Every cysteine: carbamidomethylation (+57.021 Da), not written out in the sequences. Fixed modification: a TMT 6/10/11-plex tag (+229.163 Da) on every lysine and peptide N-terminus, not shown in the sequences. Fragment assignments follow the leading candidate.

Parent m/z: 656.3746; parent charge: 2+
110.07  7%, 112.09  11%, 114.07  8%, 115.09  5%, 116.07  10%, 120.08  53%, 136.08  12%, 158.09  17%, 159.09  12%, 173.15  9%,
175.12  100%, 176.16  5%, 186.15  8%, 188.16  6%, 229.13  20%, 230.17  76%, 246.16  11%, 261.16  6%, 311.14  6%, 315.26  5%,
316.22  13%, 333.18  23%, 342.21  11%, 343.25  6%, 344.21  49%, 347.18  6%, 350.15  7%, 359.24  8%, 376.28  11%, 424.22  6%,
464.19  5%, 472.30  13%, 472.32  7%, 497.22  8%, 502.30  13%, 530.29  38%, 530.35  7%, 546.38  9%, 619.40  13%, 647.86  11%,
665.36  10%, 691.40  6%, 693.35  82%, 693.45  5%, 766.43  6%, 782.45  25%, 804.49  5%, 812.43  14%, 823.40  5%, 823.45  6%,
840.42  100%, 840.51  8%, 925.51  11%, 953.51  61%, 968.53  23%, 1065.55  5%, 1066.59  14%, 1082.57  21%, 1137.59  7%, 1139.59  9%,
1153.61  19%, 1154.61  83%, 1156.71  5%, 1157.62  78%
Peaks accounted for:
175.12	y1
246.16	y2
359.24	y3
472.32	y4
619.40	y5
782.45	y6
968.53	y7
344.21	b1
530.29	b2
693.35	b3
840.42	b4
953.51	b5
1066.59	b6
158.09	y1-NH3
229.13	y2-NH3
342.21	y3-NH3
823.40	b4-NH3
316.22	a1
502.30	a2
665.36	a3
812.43	a4
925.51	a5
647.86	parent-NH3 2+
261.16	internal FL
311.14	internal YF
350.15	internal WY
424.22	internal YFL
497.22	internal WYF
112.09	R-NH3 immonium
120.08	F immonium
136.08	Y immonium
159.09	W immonium
230.17	whole tag
Possible sequences:
#1 NWYFLLAR | confident
PTMs: only the fixed ones | Monoisotopic mass: 1310.7338 Da | Error: +0.6 ppm | Cleavages seen: 7 of 7 | Source protein: Medium-chain specific acyl-CoA dehydrogenase, mitochondrial (Acadm, P45952) | Residues: 199-206 | Neutral mass: 1310.735 Da | Stretches of unproven order: none

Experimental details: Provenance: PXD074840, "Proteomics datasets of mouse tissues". Organism of origin: Mus musculus. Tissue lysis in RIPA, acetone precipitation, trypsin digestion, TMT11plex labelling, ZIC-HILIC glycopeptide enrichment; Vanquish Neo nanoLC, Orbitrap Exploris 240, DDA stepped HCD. Digested with trypsin. MS2 spectra: HCD, acquired on Orbitrap Exploris 240.